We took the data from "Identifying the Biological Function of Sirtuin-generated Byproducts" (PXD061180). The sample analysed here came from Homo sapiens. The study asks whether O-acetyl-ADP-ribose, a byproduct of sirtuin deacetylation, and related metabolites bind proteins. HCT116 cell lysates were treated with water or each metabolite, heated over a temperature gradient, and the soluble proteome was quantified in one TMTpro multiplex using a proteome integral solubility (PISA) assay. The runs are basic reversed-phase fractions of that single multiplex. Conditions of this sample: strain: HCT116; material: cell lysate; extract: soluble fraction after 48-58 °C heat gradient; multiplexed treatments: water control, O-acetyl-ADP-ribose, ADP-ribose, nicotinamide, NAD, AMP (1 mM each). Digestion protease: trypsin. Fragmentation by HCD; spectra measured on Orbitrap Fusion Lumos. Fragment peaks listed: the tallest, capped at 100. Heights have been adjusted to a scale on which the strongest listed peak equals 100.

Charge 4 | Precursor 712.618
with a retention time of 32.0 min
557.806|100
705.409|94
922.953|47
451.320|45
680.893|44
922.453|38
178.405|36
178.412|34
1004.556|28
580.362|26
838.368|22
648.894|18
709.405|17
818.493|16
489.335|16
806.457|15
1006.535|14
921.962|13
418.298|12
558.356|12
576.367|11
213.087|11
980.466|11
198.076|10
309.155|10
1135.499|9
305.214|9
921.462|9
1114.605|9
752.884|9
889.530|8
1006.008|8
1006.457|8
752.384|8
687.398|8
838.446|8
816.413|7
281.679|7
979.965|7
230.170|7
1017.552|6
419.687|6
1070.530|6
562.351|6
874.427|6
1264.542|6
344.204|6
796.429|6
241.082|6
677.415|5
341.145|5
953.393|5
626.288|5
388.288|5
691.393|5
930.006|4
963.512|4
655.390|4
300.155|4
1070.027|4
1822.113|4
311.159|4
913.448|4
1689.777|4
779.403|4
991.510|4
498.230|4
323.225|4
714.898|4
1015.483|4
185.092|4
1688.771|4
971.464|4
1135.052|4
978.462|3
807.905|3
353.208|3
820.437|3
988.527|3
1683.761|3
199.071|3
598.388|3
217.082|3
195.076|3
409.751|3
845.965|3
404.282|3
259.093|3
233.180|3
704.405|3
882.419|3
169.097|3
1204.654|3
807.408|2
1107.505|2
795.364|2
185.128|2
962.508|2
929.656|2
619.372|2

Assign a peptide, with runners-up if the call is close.
(tmtpro)-LASELADPDQPREDPAEEEK(tmtpro), probability 0.99

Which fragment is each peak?
169.10 internal-PA | 185.09 internal-DP-CO | 185.13 internal-LA | 199.07 internal-SE-H2O | 213.09 internal-DP | 217.08 internal-SE | 241.08 internal-EE-H2O | 259.09 internal-EE | 281.68 y2-H2O(2+) | 300.16 internal-LAD | 305.21 tag ion | 341.15 internal-PDQ | 418.30 b1 | 451.32 y1 | 489.34 b2 | 498.23 internal-PRED | 558.36 b3-H2O | 562.35 y2-H2O | 576.37 b3 | 580.36 y2 | 677.42 a4 | 687.40 b4-H2O | 691.39 y3-H2O | 705.41 b4 | 709.41 y3 | 752.38 y10(2+) | 752.88 y10(2+) M+1 | 807.41 y11-H2O(2+) | 807.91 y11-NH3(2+) | 816.41 y11(2+) | 818.49 b5 | 820.44 y4-H2O | 838.45 y4 | 889.53 b6 | 913.45 y13-H2O(2+) | 921.46 b14(2+) | 921.96 b14(2+) M+1 | 922.45 y13(2+) | 922.95 y13(2+) M+1 | 979.97 y14(2+) | 980.47 y14(2+) M+1 | 988.53 y6-H2O | 1004.56 b7 | 1006.54 y6 | 1015.48 y15(2+) | 1070.03 b17(2+) | 1070.53 b17(2+) M+1

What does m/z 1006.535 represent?
m/z 1006.535 represents y6, namely the last 6 residues (PAEEEK), charge 1+.

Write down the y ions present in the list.
y1, y2, y3, y4, y6, y10, y11, y13, y14 and y15.

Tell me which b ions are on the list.
b1, b2, b3, b4, b5, b6, b7, b14 and b17.